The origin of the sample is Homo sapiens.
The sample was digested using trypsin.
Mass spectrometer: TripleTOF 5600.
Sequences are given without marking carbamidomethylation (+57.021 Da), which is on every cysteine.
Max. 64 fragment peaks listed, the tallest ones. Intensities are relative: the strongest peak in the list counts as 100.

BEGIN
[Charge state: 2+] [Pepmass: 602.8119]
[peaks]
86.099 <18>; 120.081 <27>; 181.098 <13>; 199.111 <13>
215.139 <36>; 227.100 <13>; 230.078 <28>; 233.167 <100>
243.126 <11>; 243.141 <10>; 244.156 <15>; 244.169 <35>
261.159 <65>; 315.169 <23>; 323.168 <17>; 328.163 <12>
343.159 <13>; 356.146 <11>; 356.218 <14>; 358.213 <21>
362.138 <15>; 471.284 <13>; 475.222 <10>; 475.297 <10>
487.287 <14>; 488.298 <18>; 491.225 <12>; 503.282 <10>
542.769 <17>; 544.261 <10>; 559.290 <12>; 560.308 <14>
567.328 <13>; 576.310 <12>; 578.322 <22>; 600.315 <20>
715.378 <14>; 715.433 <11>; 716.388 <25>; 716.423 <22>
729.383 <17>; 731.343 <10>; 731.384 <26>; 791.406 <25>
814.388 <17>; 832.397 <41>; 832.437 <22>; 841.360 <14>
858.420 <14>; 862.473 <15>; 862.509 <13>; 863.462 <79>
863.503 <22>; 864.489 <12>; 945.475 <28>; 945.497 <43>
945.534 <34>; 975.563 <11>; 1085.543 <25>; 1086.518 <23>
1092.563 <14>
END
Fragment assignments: y5 at 576.310 | y8 at 862.473 | y9 at 975.563 | b2 at 230.078 | b3 at 343.159 | b6++ at 315.169 | b8 at 858.420 | imm. L/I at 86.099
First choice: NDISKAQTEAK, probability 45% or something else, probability 55%